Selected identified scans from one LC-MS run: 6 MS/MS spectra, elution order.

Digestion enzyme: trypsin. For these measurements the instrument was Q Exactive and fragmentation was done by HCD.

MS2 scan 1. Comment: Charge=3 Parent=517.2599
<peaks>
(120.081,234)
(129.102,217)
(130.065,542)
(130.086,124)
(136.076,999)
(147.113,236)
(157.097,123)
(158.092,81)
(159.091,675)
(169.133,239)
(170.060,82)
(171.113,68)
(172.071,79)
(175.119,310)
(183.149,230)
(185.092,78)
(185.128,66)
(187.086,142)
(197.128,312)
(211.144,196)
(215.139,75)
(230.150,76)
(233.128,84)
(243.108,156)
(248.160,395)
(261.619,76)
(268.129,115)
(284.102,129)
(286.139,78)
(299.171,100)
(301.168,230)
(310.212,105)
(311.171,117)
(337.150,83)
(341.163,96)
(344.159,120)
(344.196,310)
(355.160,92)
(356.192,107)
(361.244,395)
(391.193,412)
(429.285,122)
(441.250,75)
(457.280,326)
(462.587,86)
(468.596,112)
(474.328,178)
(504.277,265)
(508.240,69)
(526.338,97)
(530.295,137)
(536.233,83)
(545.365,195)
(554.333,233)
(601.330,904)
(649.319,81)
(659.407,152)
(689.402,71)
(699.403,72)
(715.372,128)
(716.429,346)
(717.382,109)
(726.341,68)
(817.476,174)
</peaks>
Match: SPTSYLWNPLSER [99%]
Calculated mass: 1548.7573 Da | Intensity explained: 38% | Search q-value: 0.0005
Matched peaks:
<peaks>
(120.081,234) "none"
(129.102,217) "none"
(130.065,542) "none"
(130.086,124) "none"
(136.076,999) "imm. Y"
(147.113,236) "none"
(157.097,123) "a2"
(158.092,81) "y1-NH3"
(159.091,675) "imm. W"
(169.133,239) "none"
(170.060,82) "none"
(171.113,68) "none"
(172.071,79) "none"
(175.119,310) "y1"
(183.149,230) "none"
(185.092,78) "b2"
(185.128,66) "none"
(187.086,142) "none"
(197.128,312) "none"
(211.144,196) "none"
(215.139,75) "none"
(230.150,76) "none"
(233.128,84) "none"
(243.108,156) "none"
(248.160,395) "none"
(261.619,76) "none"
(268.129,115) "b3-H2O"
(284.102,129) "none"
(286.139,78) "b3"
(299.171,100) "none"
(301.168,230) "y5^2"
(310.212,105) "none"
(311.171,117) "none"
(337.150,83) "none"
(341.163,96) "none"
(344.159,120) "none"
(344.196,310) "none"
(355.160,92) "b4-H2O"
(356.192,107) "none"
(361.244,395) "none"
(391.193,412) "y3"
(429.285,122) "none"
(441.250,75) "none"
(457.280,326) "none"
(462.587,86) "none"
(468.596,112) "none"
(474.328,178) "none"
(504.277,265) "y4"
(508.240,69) "a5"
(526.338,97) "none"
(530.295,137) "none"
(536.233,83) "b5"
(545.365,195) "none"
(554.333,233) "none"
(601.330,904) "y5"
(649.319,81) "b6"
(659.407,152) "none"
(689.402,71) "none"
(699.403,72) "none"
(715.372,128) "y6"
(716.429,346) "none"
(717.382,109) "none"
(726.341,68) "none"
(817.476,174) "none"
</peaks>

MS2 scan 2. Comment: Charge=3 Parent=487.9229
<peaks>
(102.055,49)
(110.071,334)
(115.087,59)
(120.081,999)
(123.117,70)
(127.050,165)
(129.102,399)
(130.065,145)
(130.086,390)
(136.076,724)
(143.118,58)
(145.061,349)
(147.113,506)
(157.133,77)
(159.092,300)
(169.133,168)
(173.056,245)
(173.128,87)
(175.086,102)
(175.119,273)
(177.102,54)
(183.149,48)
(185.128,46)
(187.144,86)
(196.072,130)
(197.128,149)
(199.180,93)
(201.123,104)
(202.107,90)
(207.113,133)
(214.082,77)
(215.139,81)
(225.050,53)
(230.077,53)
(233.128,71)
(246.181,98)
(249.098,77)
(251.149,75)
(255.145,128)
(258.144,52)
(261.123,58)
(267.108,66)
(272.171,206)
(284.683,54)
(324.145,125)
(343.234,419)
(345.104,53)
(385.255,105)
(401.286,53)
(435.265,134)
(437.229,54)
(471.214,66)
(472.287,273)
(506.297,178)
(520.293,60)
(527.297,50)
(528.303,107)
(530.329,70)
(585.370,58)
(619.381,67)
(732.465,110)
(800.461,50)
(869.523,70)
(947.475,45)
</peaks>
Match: DGSFWHLLYPVK [99%]
Calculated mass: 1460.7452 Da | Intensity explained: 64% | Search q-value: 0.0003
Matched peaks:
<peaks>
(102.055,49) "none"
(110.071,334) "imm. H"
(115.087,59) "none"
(120.081,999) "imm. F"
(123.117,70) "none"
(127.050,165) "none"
(129.102,399) "y1-H2O"
(130.065,145) "none"
(130.086,390) "y1-NH3"
(136.076,724) "imm. Y"
(143.118,58) "none"
(145.061,349) "a2"
(147.113,506) "y1"
(157.133,77) "none"
(159.092,300) "imm. W"
(169.133,168) "int PV-CO"
(173.056,245) "b2"
(173.128,87) "none"
(175.086,102) "none"
(175.119,273) "none"
(177.102,54) "none"
(183.149,48) "none"
(185.128,46) "none"
(187.144,86) "none"
(196.072,130) "none"
(197.128,149) "int PV"
(199.180,93) "none"
(201.123,104) "none"
(202.107,90) "none"
(207.113,133) "none"
(214.082,77) "none"
(215.139,81) "none"
(225.050,53) "none"
(230.077,53) "none"
(233.128,71) "int YP-CO"
(246.181,98) "y2"
(249.098,77) "none"
(251.149,75) "int HL"
(255.145,128) "none"
(258.144,52) "none"
(261.123,58) "int YP"
(267.108,66) "none"
(272.171,206) "none"
(284.683,54) "none"
(324.145,125) "int WH"
(343.234,419) "y3"
(345.104,53) "none"
(385.255,105) "none"
(401.286,53) "none"
(435.265,134) "y7^2"
(437.229,54) "int WHL"
(471.214,66) "int FWH"
(472.287,273) "none"
(506.297,178) "y4"
(520.293,60) "none"
(527.297,50) "int HLLY"
(528.303,107) "y8^2"
(530.329,70) "none"
(585.370,58) "none"
(619.381,67) "y5"
(732.465,110) "y6"
(800.461,50) "none"
(869.523,70) "y7"
(947.475,45) "none"
</peaks>

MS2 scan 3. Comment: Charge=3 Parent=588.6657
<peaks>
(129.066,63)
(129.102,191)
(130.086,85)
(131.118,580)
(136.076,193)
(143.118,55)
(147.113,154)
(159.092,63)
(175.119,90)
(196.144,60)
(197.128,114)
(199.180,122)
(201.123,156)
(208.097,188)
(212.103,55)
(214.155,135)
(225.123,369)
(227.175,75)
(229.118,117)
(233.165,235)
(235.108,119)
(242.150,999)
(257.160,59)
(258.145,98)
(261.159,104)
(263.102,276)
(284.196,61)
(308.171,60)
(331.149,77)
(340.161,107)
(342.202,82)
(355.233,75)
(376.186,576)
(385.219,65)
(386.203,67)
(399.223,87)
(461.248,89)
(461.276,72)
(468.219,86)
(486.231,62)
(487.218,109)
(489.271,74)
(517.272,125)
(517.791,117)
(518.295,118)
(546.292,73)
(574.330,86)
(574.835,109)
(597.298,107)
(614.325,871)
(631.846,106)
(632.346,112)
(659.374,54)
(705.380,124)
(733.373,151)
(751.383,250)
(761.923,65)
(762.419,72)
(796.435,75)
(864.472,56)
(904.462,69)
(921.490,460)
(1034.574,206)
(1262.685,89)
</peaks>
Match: LQIFDLLGIHPNQQK [99%]
Calculated mass: 1762.9730 Da | Intensity explained: 79% | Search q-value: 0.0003
Matched peaks:
<peaks>
(129.066,63) "none"
(129.102,191) "y1-H2O"
(130.086,85) "y1-NH3"
(131.118,580) "none"
(136.076,193) "none"
(143.118,55) "none"
(147.113,154) "y1"
(159.092,63) "none"
(175.119,90) "none"
(196.144,60) "none"
(197.128,114) "none"
(199.180,122) "int LL-CO"
(201.123,156) "int DL-CO"
(208.097,188) "none"
(212.103,55) "int PN"
(214.155,135) "a2"
(225.123,369) "b2-NH3"
(227.175,75) "int LL"
(229.118,117) "int DL"
(233.165,235) "int IF-CO"
(235.108,119) "int FD-CO"
(242.150,999) "b2"
(257.160,59) "y2-H2O"
(258.145,98) "y2-NH3"
(261.159,104) "int IF"
(263.102,276) "int FD"
(284.196,61) "int LLG"
(308.171,60) "int GIH"
(331.149,77) "none"
(340.161,107) "int PNQ"
(342.202,82) "int DLL"
(355.233,75) "b3"
(376.186,576) "int IFD"
(385.219,65) "y3-H2O"
(386.203,67) "y3-NH3"
(399.223,87) "int DLLG"
(461.248,89) "y8^2"
(461.276,72) "none"
(468.219,86) "int PNQQ"
(486.231,62) "none"
(487.218,109) "none"
(489.271,74) "int IFDL"
(517.272,125) "y4"
(517.791,117) "y9^2"
(518.295,118) "y9^2+i"
(546.292,73) "none"
(574.330,86) "y10^2"
(574.835,109) "y10^2+i"
(597.298,107) "y5-NH3"
(614.325,871) "y5"
(631.846,106) "y11^2"
(632.346,112) "y11^2+i"
(659.374,54) "none"
(705.380,124) "y12^2"
(733.373,151) "none"
(751.383,250) "y6"
(761.923,65) "y13^2"
(762.419,72) "y13^2+i"
(796.435,75) "none"
(864.472,56) "y7"
(904.462,69) "y8-NH3"
(921.490,460) "y8"
(1034.574,206) "y9"
(1262.685,89) "y11"
</peaks>

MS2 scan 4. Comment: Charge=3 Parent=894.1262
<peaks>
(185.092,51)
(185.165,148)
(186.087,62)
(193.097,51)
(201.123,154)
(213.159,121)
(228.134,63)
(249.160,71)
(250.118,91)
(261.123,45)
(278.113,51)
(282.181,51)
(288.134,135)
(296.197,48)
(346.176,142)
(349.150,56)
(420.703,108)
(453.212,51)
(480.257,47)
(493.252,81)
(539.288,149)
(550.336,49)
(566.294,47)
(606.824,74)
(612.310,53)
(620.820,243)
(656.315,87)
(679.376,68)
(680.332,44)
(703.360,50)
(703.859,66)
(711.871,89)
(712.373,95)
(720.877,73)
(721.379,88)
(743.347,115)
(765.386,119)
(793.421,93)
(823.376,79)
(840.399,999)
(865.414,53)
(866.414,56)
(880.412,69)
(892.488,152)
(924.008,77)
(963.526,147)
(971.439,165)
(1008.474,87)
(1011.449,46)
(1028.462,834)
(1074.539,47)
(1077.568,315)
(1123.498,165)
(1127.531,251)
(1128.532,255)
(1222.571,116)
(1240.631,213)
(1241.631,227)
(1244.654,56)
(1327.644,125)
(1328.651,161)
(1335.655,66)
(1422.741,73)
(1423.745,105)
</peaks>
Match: IVSLHENVANYISLVGMPSYGNFR [99%]
Calculated mass: 2679.3479 Da | Intensity explained: 77% | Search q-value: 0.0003
Matched peaks:
<peaks>
(185.092,51) "int PS"
(185.165,148) "a2"
(186.087,62) "int AN"
(193.097,51) "none"
(201.123,154) "int SL"
(213.159,121) "b2"
(228.134,63) "none"
(249.160,71) "none"
(250.118,91) "int NY-CO"
(261.123,45) "none"
(278.113,51) "int NY"
(282.181,51) "b3-H2O"
(288.134,135) "none"
(296.197,48) "none"
(346.176,142) "none"
(349.150,56) "int ANY"
(420.703,108) "y7^2"
(453.212,51) "none"
(480.257,47) "none"
(493.252,81) "y4"
(539.288,149) "b10^2"
(550.336,49) "b5"
(566.294,47) "none"
(606.824,74) "none"
(612.310,53) "b11-NH3^2"
(620.820,243) "b11^2"
(656.315,87) "y5"
(679.376,68) "b6"
(680.332,44) "none"
(703.360,50) "none"
(703.859,66) "none"
(711.871,89) "b13-H2O^2"
(712.373,95) "b13-H2O^2+i"
(720.877,73) "b13^2"
(721.379,88) "b13^2+i"
(743.347,115) "y6"
(765.386,119) "none"
(793.421,93) "b7"
(823.376,79) "y7-NH3"
(840.399,999) "y7"
(865.414,53) "none"
(866.414,56) "none"
(880.412,69) "none"
(892.488,152) "b8"
(924.008,77) "none"
(963.526,147) "b9"
(971.439,165) "y8"
(1008.474,87) "none"
(1011.449,46) "none"
(1028.462,834) "y9"
(1074.539,47) "none"
(1077.568,315) "b10"
(1123.498,165) "none"
(1127.531,251) "y10"
(1128.532,255) "y10+i"
(1222.571,116) "none"
(1240.631,213) "b11"
(1241.631,227) "b11+i"
(1244.654,56) "none"
(1327.644,125) "y12"
(1328.651,161) "y12+i"
(1335.655,66) "none"
(1422.741,73) "b13-H2O"
(1423.745,105) "b13-H2O+i"
</peaks>

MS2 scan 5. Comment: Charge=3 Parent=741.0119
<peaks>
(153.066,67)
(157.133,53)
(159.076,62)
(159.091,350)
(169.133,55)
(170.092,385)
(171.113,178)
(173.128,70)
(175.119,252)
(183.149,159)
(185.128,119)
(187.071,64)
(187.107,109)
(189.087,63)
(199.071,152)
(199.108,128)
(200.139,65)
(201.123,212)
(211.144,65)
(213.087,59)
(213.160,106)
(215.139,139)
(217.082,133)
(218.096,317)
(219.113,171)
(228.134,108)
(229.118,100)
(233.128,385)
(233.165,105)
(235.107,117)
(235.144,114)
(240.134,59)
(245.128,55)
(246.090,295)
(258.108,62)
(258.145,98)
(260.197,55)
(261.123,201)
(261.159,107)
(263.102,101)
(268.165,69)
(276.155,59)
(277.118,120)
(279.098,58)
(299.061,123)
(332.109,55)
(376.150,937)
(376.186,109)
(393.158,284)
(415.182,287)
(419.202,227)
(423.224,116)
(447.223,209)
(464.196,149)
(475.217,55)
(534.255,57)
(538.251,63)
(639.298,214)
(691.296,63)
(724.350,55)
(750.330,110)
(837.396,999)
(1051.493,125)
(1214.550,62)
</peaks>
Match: NMFAFLDAPYDVPTTDFEK [99%]
Calculated mass: 2220.0085 Da | Intensity explained: 47% | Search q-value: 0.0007
Matched peaks:
<peaks>
(153.066,67) "none"
(157.133,53) "none"
(159.076,62) "none"
(159.091,350) "none"
(169.133,55) "none"
(170.092,385) "none"
(171.113,178) "none"
(173.128,70) "none"
(175.119,252) "none"
(183.149,159) "none"
(185.128,119) "none"
(187.071,64) "none"
(187.107,109) "none"
(189.087,63) "none"
(199.071,152) "none"
(199.108,128) "none"
(200.139,65) "none"
(201.123,212) "none"
(211.144,65) "none"
(213.087,59) "none"
(213.160,106) "none"
(215.139,139) "none"
(217.082,133) "none"
(218.096,317) "a2"
(219.113,171) "none"
(228.134,108) "none"
(229.118,100) "none"
(233.128,385) "none"
(233.165,105) "none"
(235.107,117) "none"
(235.144,114) "none"
(240.134,59) "none"
(245.128,55) "none"
(246.090,295) "b2"
(258.108,62) "none"
(258.145,98) "y2-H2O"
(260.197,55) "none"
(261.123,201) "none"
(261.159,107) "none"
(263.102,101) "none"
(268.165,69) "none"
(276.155,59) "y2"
(277.118,120) "none"
(279.098,58) "none"
(299.061,123) "none"
(332.109,55) "none"
(376.150,937) "int PYD"
(376.186,109) "int FLD"
(393.158,284) "b3"
(415.182,287) "int PTTD"
(419.202,227) "y7^2"
(423.224,116) "y3"
(447.223,209) "int AFLD"
(464.196,149) "b4"
(475.217,55) "int PYDV"
(534.255,57) "none"
(538.251,63) "y4"
(639.298,214) "y5"
(691.296,63) "int PTTDFE"
(724.350,55) "b6"
(750.330,110) "none"
(837.396,999) "y7"
(1051.493,125) "y9"
(1214.550,62) "y10"
</peaks>

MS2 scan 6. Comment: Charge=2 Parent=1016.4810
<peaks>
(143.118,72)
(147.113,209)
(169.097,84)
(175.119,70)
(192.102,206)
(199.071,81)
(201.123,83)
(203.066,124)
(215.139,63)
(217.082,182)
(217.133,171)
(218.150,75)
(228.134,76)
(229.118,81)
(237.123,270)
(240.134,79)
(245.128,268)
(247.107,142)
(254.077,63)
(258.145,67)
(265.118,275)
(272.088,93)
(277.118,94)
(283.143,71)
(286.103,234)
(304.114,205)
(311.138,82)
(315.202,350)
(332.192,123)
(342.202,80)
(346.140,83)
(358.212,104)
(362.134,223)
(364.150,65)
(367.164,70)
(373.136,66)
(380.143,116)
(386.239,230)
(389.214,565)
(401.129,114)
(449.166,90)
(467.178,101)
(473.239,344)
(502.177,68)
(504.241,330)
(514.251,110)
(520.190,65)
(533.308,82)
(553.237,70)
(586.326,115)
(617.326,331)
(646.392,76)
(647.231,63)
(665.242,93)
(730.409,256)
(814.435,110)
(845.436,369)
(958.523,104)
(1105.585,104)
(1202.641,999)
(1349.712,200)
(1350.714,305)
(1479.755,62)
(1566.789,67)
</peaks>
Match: YTDSSEFPFIDILDGGQK [99%]
Calculated mass: 2030.9473 Da | Intensity explained: 74% | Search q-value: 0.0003
Matched peaks:
<peaks>
(143.118,72) "none"
(147.113,209) "y1"
(169.097,84) "none"
(175.119,70) "none"
(192.102,206) "none"
(199.071,81) "int TD-H2O"
(201.123,83) "int ID-CO"
(203.066,124) "int DS"
(215.139,63) "none"
(217.082,182) "int TD"
(217.133,171) "int FP-CO"
(218.150,75) "none"
(228.134,76) "none"
(229.118,81) "int ID"
(237.123,270) "a2"
(240.134,79) "none"
(245.128,268) "int FP"
(247.107,142) "b2-H2O"
(254.077,63) "none"
(258.145,67) "y2-NH3"
(265.118,275) "b2"
(272.088,93) "none"
(277.118,94) "int EF"
(283.143,71) "none"
(286.103,234) "int TDS-H2O"
(304.114,205) "int TDS"
(311.138,82) "none"
(315.202,350) "none"
(332.192,123) "y3"
(342.202,80) "int IDI"
(346.140,83) "int SEF-H2O"
(358.212,104) "int PFI"
(362.134,223) "b3-H2O"
(364.150,65) "int SEF"
(367.164,70) "none"
(373.136,66) "none"
(380.143,116) "b3"
(386.239,230) "none"
(389.214,565) "y4"
(401.129,114) "none"
(449.166,90) "b4-H2O"
(467.178,101) "b4"
(473.239,344) "int PFID"
(502.177,68) "none"
(504.241,330) "y5"
(514.251,110) "none"
(520.190,65) "none"
(533.308,82) "none"
(553.237,70) "none"
(586.326,115) "int PFIDI"
(617.326,331) "y6"
(646.392,76) "none"
(647.231,63) "none"
(665.242,93) "b6-H2O"
(730.409,256) "y7"
(814.435,110) "none"
(845.436,369) "y8"
(958.523,104) "y9"
(1105.585,104) "y10"
(1202.641,999) "y11"
(1349.712,200) "y12"
(1350.714,305) "y12+i"
(1479.755,62) "none"
(1566.789,67) "none"
</peaks>